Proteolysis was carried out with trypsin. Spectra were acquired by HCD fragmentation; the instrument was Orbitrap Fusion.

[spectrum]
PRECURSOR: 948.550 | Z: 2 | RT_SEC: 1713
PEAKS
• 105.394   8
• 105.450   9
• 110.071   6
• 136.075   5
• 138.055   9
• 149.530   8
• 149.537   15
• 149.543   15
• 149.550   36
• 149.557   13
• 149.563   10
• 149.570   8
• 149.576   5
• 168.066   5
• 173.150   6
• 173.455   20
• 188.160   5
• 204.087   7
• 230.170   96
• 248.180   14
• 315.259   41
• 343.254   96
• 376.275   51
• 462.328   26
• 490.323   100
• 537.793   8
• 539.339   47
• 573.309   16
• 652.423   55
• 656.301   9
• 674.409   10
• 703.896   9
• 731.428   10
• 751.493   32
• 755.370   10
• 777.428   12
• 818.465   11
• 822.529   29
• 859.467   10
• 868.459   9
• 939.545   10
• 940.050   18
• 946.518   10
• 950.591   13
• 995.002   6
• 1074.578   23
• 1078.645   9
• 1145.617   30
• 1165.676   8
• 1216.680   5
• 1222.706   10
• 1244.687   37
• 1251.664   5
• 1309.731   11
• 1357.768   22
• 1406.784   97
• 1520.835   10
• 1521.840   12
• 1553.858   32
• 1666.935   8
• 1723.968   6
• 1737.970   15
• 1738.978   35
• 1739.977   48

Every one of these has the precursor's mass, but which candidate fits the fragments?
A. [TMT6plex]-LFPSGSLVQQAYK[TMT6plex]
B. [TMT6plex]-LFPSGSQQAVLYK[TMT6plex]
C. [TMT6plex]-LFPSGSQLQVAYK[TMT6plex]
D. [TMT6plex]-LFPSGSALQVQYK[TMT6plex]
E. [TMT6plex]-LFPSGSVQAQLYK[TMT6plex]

Option B.

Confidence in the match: firm, 99%
Peak identities: 376.28 -> y1+ +K[TMT6plex], 539.34 -> y2+ +Y, 652.42 -> y3+ +L, 751.49 -> y4+ +V, 822.53 -> y5+ +A, 950.59 -> y6+ +Q, 1078.65 -> y7+ +Q, 1165.68 -> y8+ +S, 1222.71 -> y9+ +G, 1309.73 -> y10+ +S, 1406.78 -> y11+ +P, 703.90 -> y11++, 1553.86 -> y12+ +F, 777.43 -> y12++, 343.25 -> b1+ +[TMT6plex]-L, 490.32 -> b2+ +F, 674.41 -> b4+ +PS, 731.43 -> b5+ +G, 818.47 -> b6+ +S, 946.52 -> b7+ +Q, 1074.58 -> b8+ +Q, 1145.62 -> b9+ +A, 1244.69 -> b10+ +V, 1357.77 -> b11+ +L, 1520.84 -> b12+ +Y, 315.26 -> a1+, 462.33 -> a2+, 939.55 -> precursor-H2O++, 136.08 -> imm(Y), 230.17 -> tag ion, 940.05 -> precursor-H2O++ isotope, 1521.84 -> b12+ isotope